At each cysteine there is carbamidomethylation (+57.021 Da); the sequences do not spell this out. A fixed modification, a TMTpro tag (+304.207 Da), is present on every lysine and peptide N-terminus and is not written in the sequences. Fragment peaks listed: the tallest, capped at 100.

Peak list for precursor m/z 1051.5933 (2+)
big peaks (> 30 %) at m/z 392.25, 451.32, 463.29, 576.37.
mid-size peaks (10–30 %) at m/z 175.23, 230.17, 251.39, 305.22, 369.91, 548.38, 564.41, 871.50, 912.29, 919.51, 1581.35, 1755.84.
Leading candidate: SAIPAMQLDCFIK
How sure: 99%
Modifications: only the fixed ones
Formula: C82[13C]14H158N18[15N]4O25S2
Explained intensity: 74%
Bonds covered: 5 of 12
Source protein: Peflin (Pef1, Q8BFY6)
Location: 224-236
Taxon: Mus musculus
Fragment matches: 451.32 -> y1, 564.41 -> y2, 392.25 -> b1, 463.29 -> b2, 576.37 -> b3, 548.38 -> a3, 305.22 -> cleaved tag

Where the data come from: Organism(s): Mus musculus. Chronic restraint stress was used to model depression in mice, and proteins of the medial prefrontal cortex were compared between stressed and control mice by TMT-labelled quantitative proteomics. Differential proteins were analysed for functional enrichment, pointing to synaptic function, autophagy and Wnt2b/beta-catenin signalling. Recorded for this sample: material: medial prefrontal cortex. Protease for the digest: trypsin. The spectra were recorded on Orbitrap Fusion Lumos.